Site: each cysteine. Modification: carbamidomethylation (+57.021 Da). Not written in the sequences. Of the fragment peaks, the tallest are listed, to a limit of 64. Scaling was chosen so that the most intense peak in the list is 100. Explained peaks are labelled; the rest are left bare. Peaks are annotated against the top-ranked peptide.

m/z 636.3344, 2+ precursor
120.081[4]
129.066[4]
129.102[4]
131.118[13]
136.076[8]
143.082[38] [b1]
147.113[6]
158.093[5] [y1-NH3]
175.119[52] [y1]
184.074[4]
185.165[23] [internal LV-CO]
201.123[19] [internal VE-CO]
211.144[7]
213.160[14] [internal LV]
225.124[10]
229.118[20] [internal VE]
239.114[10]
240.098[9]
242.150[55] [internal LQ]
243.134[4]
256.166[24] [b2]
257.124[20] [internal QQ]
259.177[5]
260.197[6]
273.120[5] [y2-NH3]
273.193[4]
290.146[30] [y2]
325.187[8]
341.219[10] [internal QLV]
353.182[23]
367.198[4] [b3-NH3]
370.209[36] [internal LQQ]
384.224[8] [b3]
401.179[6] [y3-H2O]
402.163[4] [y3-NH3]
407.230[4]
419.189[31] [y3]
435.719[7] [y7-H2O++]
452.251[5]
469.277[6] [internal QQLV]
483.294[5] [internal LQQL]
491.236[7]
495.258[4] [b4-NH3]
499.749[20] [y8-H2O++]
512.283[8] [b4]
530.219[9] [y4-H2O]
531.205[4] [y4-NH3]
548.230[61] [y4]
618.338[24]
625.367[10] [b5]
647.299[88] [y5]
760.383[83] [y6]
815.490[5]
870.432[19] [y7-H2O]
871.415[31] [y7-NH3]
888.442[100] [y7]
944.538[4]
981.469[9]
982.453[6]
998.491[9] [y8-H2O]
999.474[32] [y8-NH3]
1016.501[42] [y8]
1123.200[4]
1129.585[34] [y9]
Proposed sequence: [+43.0058]-VLQQLVEEDR
Chance of being right: 99%
Mods: carbamylation on the N-terminus
Molecular formula: C53H90N16O20
Monoisotopic mass: 1270.6517 Da
Precursor mass error: +2.0 ppm
Backbone bonds with an ion: 9 of 9
Protein: Proline-rich transmembrane protein 2 (PRRT2, Q7Z6L0)
Measured neutral mass: 1270.654 Da
Order not shown by the fragments: none

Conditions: organism=Homo sapiens. Sample details: clinical group: histologically normal; time: fetal; material: brain; extract: basic reversed-phase peptide fractionation; method: basic reversed-phase fractionation, LTQ Orbitrap Elite; fraction: 02. Digestion: trypsin. These are HCD spectra.